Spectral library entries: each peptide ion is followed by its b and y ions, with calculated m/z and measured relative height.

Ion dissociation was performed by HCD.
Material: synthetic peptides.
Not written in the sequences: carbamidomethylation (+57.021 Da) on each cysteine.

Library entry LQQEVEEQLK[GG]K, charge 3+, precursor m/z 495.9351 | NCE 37
147.113 350 y1
242.150 669 b2
370.208 300 b3
389.251 999 y2
499.251 470 b4
502.335 609 y3
598.320 140 b5
630.393 200 y4
759.436 300 y5
888.479 260 y6
987.547 110 y7

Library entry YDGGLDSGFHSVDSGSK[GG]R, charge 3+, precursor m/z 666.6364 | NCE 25
279.098 200 b2
336.119 30 b3
393.140 30 b4
506.225 20 b5
543.768 40 y9++
561.310 20 y4
617.302 10 y10++
618.270 10 b12++
621.251 20 b6
645.813 60 y11++
648.342 70 y5
689.329 180 y12++
746.842 370 y13++
763.369 70 y6
803.384 150 y14++
831.895 120 y15++
860.406 999 y16++
862.438 30 y7
917.919 460 y17++
949.470 70 y8
1086.529 20 y9

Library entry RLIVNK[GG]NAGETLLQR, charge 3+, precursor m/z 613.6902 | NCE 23
175.119 70 y1
270.192 20 b2
303.178 80 y2
315.700 10 y5++
383.277 170 b3
416.262 150 y3
419.767 130 b6++
444.251 20 y8++
476.788 180 b7++
482.345 260 b4
501.272 30 y9++
512.307 420 b8++
529.346 140 y4
540.817 90 b9++
596.388 200 b5
605.339 250 b10++
622.341 80 y10++
630.393 380 y5
655.862 90 b11++
679.363 90 y11++
712.404 100 b12++
728.897 40 y12++
759.436 190 y6
768.946 70 b13++
816.457 999 y7
832.976 50 b14++
838.526 70 b6
887.495 350 y8
1001.537 140 y9

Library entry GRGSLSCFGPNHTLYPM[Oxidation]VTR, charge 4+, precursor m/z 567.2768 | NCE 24
175.119 20 y1
271.151 10 b3
276.167 40 y2
279.653 40 b6++
310.165 999 y5++
358.183 10 b4
359.669 70 b7++
375.235 100 y3
391.697 90 y6++
424.196 20 b12+++
433.203 40 b8++
457.879 30 b13+++
461.714 60 b9++
467.903 20 y12+++
471.267 120 b5
516.926 30 y13+++
522.270 70 y4
558.299 180 b6
567.292 200 y9++
570.269 50 y14+++
619.323 699 y5
624.314 10 y10++
635.791 30 b12++
672.840 300 y11++
686.315 190 b13++
701.351 709 y12++
718.330 250 b7
742.857 729 b14++
774.885 519 y13++
782.387 70 y6
824.388 569 b15++
854.900 90 y14++
865.398 30 b8
895.471 40 y7
898.416 30 y15++
922.420 20 b9
996.518 20 y8

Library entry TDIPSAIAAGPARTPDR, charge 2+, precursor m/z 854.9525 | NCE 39
175.119 999 y1
217.082 490 b2
330.166 80 b3
387.199 150 y3
435.233 50 y8++
488.246 120 y4
506.270 30 y10++
562.812 30 y11++
585.288 60 b6
598.331 50 y12++
641.847 40 y13++
690.373 559 y14++
746.915 490 y15++
994.520 330 b11
1011.533 40 y10
1221.659 50 b13
1534.786 80 b16

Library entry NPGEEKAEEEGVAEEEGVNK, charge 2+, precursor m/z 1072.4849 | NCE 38
147.113 160 y1
212.103 390 b2
261.156 999 y2
269.124 130 b3
360.224 160 y3
398.167 280 b4
417.246 679 y4
527.210 220 b5
546.288 380 y5
585.749 80 b11++
635.283 60 b12++
655.305 90 b6
675.331 310 y6
726.342 200 b7
804.373 220 y7
809.384 70 y15++
855.384 170 b8
873.905 20 y16++
875.411 380 y8
974.479 70 y9
984.427 80 b9
999.432 110 b19++
1015.463 150 y19++
1031.500 270 y10
1113.469 50 b10
1160.543 90 y11
1170.491 80 b11
1269.559 80 b12
1289.586 120 y12
1340.596 40 b13
1418.628 120 y13
1489.665 150 y14
1617.760 20 y15

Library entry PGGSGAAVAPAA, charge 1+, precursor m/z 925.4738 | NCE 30
258.145 230 y3
299.135 180 b4
329.182 80 y4
356.156 150 b5
427.194 500 b6
498.231 999 b7
597.299 859 b8
668.336 849 b9
765.389 70 b10
836.426 70 b11

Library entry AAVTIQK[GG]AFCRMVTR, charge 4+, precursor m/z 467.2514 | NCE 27
143.081 240 b2
175.119 70 y1
242.150 90 b3
331.692 20 y5++
343.198 70 b4
411.707 40 y6++
428.222 90 y9+++
449.261 20 b8++
454.243 20 b11+++
470.908 80 y10+++
485.241 220 y7++
506.276 60 y4
508.603 200 y11+++
520.760 400 y8++
542.285 310 y12+++
575.308 350 y13+++
598.987 50 y14+++
641.829 509 y9++
705.858 999 y10++
762.400 649 y11++
812.924 589 y12++

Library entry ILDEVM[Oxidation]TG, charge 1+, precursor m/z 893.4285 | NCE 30
227.175 280 b2
324.122 909 y3
342.202 639 b3
423.191 290 y4
471.245 999 b4
570.313 500 b5
717.349 170 b6
818.396 60 b7